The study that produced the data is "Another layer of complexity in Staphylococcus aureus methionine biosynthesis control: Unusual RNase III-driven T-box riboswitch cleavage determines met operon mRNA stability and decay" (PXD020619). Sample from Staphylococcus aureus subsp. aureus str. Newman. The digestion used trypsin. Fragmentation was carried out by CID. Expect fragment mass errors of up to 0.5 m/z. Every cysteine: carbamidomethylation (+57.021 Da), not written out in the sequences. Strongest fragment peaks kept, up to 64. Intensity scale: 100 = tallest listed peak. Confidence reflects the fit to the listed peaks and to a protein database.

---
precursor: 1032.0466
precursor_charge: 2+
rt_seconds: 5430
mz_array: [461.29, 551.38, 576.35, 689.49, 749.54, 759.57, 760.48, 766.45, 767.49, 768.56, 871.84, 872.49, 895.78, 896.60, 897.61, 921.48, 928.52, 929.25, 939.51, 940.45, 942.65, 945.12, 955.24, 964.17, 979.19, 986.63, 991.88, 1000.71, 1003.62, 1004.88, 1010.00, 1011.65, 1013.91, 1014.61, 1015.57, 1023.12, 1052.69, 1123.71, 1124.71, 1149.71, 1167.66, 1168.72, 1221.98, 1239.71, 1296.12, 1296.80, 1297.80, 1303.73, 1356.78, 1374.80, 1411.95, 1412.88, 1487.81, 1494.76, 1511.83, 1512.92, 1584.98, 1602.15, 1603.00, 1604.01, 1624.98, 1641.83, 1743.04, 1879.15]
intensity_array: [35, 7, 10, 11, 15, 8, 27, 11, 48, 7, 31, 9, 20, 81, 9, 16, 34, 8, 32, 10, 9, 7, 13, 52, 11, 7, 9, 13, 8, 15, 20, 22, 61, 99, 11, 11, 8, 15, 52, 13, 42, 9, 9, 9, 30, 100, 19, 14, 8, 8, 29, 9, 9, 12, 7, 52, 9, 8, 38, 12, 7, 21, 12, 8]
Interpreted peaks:
461.29  y3+
551.38  b5+
576.35  y4+
689.49  y5+
749.54  b7-H2O+
760.48  y6+
767.49  b7+
768.56  b7+ 13C
871.84  y15++
896.60  y7+
897.61  y7+ 13C
921.48  b9-H2O+
928.52  y16++
939.51  b9+
940.45  b9+ 13C
955.24  y17-H2O++
964.17  y17++
1011.65  y8+
1023.12  parent-H2O++
1052.69  b10+
1124.71  y9+
1149.71  b11-H2O+
1167.66  b11+
1168.72  b11+ 13C
1239.71  y10+
1296.80  y11+
1297.80  y11+ 13C
1303.73  b12+
1356.78  b13-H2O+
1374.80  b13+
1411.95  y12+
1412.88  y12+ 13C
1487.81  b14+
1494.76  y13-H2O+
1512.92  y13+
1584.98  b15-H2O+
1603.00  b15+
1604.01  b15+ 13C
1624.98  y14-NH3+
1641.83  y14+
1743.04  y15+
1879.15  b17+
Candidate sequences: {"K[Label:13C(6)15N(2)]ALTETDGDIDK[Label:13C(6)15N(2)]AIDYLR[Label:13C(6)15N(4)]": 0.99}
Modifications: a heavy SILAC label on K1, a heavy SILAC label on K12 and a heavy SILAC label on R18
Theoretical neutral mass: 2062.0793 Da
Backbone bonds with an ion: 16 of 17
Observed mass: 2062.079 Da
Stretches of unproven order: Y16-L17